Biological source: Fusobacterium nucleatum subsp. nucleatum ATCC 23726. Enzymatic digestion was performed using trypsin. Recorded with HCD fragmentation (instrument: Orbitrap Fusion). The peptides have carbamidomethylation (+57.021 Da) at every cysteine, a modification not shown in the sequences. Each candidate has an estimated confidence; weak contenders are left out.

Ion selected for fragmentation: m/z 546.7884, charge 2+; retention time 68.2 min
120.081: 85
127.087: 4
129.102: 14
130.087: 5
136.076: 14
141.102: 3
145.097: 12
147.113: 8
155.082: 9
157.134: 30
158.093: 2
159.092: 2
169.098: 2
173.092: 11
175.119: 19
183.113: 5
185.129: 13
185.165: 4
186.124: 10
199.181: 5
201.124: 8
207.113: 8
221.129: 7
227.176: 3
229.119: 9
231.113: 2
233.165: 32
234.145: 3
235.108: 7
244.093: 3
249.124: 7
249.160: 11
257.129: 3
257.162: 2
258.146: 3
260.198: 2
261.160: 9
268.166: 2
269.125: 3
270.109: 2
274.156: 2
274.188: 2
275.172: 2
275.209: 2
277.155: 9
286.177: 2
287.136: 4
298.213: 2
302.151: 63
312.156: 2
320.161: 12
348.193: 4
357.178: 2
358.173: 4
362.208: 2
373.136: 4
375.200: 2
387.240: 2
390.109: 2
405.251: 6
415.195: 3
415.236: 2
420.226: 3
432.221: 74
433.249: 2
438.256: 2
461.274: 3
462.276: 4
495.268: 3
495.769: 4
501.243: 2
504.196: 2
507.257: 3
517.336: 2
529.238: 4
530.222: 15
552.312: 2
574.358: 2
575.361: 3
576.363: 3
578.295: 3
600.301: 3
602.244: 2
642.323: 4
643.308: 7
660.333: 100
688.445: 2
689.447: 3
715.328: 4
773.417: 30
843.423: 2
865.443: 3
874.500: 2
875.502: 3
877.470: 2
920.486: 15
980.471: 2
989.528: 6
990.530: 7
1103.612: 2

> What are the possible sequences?
* ATFIIN[Deamidated]GAER [0.98]

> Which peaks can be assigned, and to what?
{"y6": 660.333, "imm(F)": 120.081, "y4": 432.221, "b3-H2O": 302.151, "int FI-CO": 233.165, "y7": 773.417, "y1": 175.119, "y5-NH3": 530.222, "y8": 920.486, "a2": 145.097, "b3": 320.161, "b2": 173.092, "int IN[Deamidated]": 229.119, "int FI": 261.160, "b2-H2O": 155.082, "int IN[Deamidated]-CO": 201.124, "int TF-CO": 221.129, "int TF": 249.124, "y6-NH3": 643.308, "a4": 405.251, "int II-CO": 199.181, "y5-H2O": 529.238, "y6-H2O": 642.323, "y2-NH3": 287.136, "y3-NH3": 358.173, "int N[Deamidated]GAE": 373.136, "y4-NH3": 415.195, "int N[Deamidated]GA": 244.093, "int II": 227.176, "int TF-H2O": 231.113, "y1-NH3": 158.093, "b4": 433.249, "y3": 375.200, "int IN[Deamidated]GA": 357.178, "b4-H2O": 415.236, "int TFI": 362.208}

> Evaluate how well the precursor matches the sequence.
Since the calculated m/z is 546.7878, the error works out to +1.0 ppm.

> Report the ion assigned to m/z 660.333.
For m/z 660.333, the assignment is y6: the last 6 residues (INGAER), charge 1+.

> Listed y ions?
y1, y3, y4, y6, y7 and y8.

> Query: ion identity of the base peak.
What appears at m/z 660.333 is y6, namely the last 6 residues (INGAER), charge 1+.